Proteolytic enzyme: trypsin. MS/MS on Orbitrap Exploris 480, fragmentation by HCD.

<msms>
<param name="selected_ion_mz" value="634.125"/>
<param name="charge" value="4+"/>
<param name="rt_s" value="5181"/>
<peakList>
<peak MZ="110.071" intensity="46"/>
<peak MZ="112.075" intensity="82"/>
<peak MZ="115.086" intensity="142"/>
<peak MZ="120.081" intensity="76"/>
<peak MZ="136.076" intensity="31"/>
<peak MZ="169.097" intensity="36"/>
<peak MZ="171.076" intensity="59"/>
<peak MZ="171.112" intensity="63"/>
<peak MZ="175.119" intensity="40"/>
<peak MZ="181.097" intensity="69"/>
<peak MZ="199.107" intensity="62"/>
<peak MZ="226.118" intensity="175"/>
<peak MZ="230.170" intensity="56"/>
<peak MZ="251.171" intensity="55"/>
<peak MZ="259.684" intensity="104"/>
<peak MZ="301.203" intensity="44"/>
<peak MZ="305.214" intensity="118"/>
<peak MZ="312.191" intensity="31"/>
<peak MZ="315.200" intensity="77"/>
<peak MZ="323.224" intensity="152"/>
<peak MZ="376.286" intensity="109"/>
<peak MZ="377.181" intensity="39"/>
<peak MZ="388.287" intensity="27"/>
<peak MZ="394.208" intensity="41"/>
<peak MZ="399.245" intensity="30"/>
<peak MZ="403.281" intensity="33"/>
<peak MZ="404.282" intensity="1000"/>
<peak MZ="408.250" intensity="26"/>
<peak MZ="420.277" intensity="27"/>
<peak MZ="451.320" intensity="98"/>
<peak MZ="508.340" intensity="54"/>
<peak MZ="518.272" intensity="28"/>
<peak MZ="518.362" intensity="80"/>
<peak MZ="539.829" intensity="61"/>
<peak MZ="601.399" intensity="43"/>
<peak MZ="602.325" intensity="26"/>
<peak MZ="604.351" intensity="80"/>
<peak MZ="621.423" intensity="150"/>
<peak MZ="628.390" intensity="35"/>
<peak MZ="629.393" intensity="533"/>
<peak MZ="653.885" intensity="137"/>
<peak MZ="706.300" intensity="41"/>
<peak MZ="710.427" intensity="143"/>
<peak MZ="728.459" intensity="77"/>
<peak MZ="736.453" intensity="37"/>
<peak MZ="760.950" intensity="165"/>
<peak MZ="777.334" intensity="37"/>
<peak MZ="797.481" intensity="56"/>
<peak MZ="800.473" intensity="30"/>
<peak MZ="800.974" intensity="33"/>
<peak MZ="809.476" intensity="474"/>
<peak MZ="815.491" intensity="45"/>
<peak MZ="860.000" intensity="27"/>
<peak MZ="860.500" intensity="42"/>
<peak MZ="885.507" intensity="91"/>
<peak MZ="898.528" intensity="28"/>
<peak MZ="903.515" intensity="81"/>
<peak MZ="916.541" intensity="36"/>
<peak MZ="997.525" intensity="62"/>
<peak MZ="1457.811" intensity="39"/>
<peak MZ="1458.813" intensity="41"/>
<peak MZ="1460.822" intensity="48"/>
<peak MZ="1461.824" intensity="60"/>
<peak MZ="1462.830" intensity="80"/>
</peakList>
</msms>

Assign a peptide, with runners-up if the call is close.
[TMTpro]-VPQVSTPTLVEVSRN[Deamidated]LGK[TMTpro] - 99%

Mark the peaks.
mz,ion
404.28,b1
629.39,b3
809.48,y12++
226.12,int. PQ
760.95,y11++
621.42,y3
710.43,y10++
653.89,y9++
305.21,cleaved tag
376.29,a1
451.32,y1
903.52,y14++
604.35,y8++
728.46,b4
181.10,int. TP-H2O
171.11,int. LG
199.11,int. TP
539.83,y7++
797.48,b5-H2O
508.34,y2
815.49,b5
601.40,a3
860.50,y13++ iso1
736.45,y4
916.54,b6
800.97,y12-H2O++ iso1
312.19,int. PTL
800.47,y12-H2O++
898.53,b6-H2O
860.00,y13++

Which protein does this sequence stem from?
Albumin (ALB, P02768), residues 439 to 456.

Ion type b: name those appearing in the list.
b1, b3, b4, b5 and b6.